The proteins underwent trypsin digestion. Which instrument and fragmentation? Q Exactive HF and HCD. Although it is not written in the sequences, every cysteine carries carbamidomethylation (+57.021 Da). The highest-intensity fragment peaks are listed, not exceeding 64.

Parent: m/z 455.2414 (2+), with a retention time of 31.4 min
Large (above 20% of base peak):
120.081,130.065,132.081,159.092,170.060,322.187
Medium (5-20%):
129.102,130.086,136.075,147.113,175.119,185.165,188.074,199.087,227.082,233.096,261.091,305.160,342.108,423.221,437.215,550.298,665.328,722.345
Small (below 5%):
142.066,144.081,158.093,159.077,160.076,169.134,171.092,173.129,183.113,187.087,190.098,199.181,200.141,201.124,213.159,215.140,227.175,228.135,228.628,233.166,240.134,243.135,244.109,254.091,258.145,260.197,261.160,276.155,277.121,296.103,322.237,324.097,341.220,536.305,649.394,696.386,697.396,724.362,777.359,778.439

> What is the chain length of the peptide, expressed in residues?
7 amino acid residues.

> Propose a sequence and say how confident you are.
MELIFEK
Conf.: firm, 99%

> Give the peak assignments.
120.08 is imm F, 129.10 is y1-H2O, 130.09 is y1-NH3, 147.11 is y1, 233.10 is a2, 258.15 is y2-H2O, 261.09 is b2, 276.16 is y2, 423.22 is y3, 536.31 is y4, 649.39 is y5, 778.44 is y6
Probable co-eluting peptide: WGDLDFR (2+), giving 175.12 is y1, 244.11 is b2, 322.19 is y2, 437.22 is y3, 550.30 is y4, 665.33 is y5, 722.35 is y6